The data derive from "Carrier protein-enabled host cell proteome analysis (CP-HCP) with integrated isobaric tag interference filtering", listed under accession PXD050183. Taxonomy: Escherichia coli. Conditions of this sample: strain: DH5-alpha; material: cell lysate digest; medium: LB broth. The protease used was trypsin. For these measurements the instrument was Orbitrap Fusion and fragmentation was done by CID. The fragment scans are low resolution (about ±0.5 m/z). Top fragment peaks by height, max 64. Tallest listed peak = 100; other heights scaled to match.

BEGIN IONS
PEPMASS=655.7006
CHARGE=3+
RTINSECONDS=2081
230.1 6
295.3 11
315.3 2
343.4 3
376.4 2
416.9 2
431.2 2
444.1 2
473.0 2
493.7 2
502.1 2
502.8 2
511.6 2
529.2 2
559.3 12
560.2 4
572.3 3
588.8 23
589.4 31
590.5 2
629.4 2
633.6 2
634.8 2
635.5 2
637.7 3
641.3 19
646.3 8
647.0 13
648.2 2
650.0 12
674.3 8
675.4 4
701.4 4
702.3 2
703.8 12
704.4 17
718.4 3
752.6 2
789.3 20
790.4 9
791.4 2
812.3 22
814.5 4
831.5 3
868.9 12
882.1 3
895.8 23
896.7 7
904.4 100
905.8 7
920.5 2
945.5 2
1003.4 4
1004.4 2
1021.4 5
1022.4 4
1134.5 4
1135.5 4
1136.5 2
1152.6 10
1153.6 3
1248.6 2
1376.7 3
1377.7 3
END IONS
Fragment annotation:
ion	m/z
y3	589.4
y3++	295.3
y4	718.4
y5	831.5
y8++	588.8
y10++	703.8
y12++	812.3
b1	343.4
b3	559.3
b4	674.3
b5	789.3
b6	920.5
b7	1021.4
b8	1134.5
b10	1376.7
b12++	895.8
y3-NH3	572.3
y4-NH3	701.4
y5-NH3	814.5
b7-H2O	1003.4
y9++ or a4	646.3
parent-H2O+++	650.0
b3 13C	560.2
y3 13C	590.5
b4 13C	675.4
y4-NH3 13C	702.3
b5 13C	790.4
b7-H2O 13C	1004.4
b7 13C	1022.4
b8 13C	1135.5
b10 13C	1377.7
Match: (tmt)-LTDDDMTIIEGK(tmt)R
Confidence: 99%
Mods: a TMT 6/10/11-plex tag on the N-terminus and a TMT 6/10/11-plex tag on K12; Formula: C78[13C]8H147N19[15N]2O28S; Matched intensity: 51%; Backbone bonds with an ion: 10 of 12; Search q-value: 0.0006; Taxon: Escherichia coli; Observed mass: 1964.080 Da; Order taken from the database: T2-D3, G11-K12